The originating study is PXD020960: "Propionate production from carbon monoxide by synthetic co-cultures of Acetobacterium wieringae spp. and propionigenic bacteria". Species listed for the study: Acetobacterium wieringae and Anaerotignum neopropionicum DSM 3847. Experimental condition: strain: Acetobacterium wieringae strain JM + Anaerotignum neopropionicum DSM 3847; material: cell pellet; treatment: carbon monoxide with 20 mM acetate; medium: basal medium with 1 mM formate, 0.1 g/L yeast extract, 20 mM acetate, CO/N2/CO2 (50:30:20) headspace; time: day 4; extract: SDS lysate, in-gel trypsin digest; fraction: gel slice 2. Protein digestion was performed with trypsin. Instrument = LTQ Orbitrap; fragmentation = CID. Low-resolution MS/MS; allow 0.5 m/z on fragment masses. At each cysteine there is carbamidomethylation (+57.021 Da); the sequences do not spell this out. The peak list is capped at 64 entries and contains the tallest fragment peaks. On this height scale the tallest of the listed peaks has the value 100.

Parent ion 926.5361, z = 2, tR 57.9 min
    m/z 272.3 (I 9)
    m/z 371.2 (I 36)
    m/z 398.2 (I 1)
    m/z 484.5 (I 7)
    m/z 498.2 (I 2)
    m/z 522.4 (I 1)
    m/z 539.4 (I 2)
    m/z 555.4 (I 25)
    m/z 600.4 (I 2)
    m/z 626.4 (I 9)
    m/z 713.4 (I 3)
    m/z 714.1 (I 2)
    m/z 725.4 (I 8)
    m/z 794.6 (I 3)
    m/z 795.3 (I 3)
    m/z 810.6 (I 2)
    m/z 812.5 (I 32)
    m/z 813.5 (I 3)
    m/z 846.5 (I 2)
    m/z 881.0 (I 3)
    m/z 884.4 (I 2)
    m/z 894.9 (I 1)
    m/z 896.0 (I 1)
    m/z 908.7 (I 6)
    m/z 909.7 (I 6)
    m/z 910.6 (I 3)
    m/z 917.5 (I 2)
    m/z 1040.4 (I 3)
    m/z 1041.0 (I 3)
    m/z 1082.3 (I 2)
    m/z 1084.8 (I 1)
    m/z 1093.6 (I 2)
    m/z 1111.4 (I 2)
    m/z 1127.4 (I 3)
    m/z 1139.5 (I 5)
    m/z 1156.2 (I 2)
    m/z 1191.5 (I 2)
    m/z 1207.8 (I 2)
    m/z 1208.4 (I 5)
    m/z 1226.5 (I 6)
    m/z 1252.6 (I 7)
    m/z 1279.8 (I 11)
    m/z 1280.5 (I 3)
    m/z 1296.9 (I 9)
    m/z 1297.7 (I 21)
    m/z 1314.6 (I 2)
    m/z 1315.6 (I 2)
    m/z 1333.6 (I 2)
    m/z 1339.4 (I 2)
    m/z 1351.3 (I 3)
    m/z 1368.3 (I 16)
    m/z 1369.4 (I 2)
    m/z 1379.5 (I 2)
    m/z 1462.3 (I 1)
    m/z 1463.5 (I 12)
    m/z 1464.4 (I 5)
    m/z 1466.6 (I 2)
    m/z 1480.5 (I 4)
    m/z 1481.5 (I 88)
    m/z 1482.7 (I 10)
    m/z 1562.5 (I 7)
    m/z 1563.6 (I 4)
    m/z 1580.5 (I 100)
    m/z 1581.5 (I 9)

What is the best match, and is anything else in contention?
SNAIDVIVIDSVAALVPR, 0.99

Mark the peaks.
- 272.3: y2
- 371.2: y3
- 484.5: y4
- 555.4: y5
- 626.4: y6
- 713.4: b7
- 725.4: y7
- 812.5: y8 or b8
- 908.7: b9-NH3
- 917.5: parent-H2O²⁺
- 1127.4: b11
- 1139.5: y11
- 1226.5: b12
- 1252.6: y12
- 1279.8: b13-H2O
- 1297.7: b13
- 1481.5: b15

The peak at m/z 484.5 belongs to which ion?
m/z 484.5 corresponds to y4, i.e. the last 4 residues (LVPR), charge 1+.

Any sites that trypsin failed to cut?
No.

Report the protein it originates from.
Protein RecA (recA, A0A1F2PDI5, Acetobacterium wieringae), residues 145 to 162.